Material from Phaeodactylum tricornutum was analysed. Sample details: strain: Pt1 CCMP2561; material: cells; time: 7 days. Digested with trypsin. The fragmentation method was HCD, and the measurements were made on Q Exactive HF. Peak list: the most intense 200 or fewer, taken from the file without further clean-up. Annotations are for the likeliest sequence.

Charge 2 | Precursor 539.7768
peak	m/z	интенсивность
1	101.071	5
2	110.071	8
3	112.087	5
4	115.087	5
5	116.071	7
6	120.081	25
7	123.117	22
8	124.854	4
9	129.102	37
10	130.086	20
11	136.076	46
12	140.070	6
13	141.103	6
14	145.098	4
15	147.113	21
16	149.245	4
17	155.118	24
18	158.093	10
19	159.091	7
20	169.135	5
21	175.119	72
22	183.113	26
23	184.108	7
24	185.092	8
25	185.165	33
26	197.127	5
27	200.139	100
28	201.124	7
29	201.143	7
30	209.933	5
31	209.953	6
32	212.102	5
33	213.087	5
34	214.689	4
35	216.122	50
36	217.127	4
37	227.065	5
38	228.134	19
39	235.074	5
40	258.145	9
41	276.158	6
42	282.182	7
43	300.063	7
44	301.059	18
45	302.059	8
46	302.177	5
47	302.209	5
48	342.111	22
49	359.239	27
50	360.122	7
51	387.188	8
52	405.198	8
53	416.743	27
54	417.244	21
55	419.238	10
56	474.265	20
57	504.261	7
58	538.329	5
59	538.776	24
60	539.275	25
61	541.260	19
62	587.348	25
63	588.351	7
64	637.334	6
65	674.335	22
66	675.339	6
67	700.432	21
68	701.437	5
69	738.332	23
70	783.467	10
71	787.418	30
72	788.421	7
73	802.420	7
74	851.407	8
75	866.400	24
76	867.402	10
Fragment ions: 147.113 is y1, 276.158 is y2, 405.198 is y3, 504.261 is y4, 738.332 is y6, 851.407 is y7, 228.134 is b2, 129.102 is y1-H2O, 130.086 is y1-NH3, 258.145 is y2-H2O, 387.188 is y3-H2O, 674.335 is y6-CH4SO, 787.418 is y7-CH4SO, 200.139 is a2, 201.143 is a2 iso1, 675.339 is y6-CH4SO iso1, 788.421 is y7-CH4SO iso1
Best candidate: NLLSM[Oxidation]VEEK
Est. probability: 99%
Other candidates: none
PTMs: oxidation on M5
Formula: C45H79N11O17S
Matched intensity: 29%
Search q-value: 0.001
Protein: Transmembrane protein (PHATRDRAFT_46395, B7G128)
Position in protein: 80-88
Taxon: Phaeodactylum tricornutum
Observed mass: 1077.539 Da
Order not shown by the fragments: N1-L2, S4-M5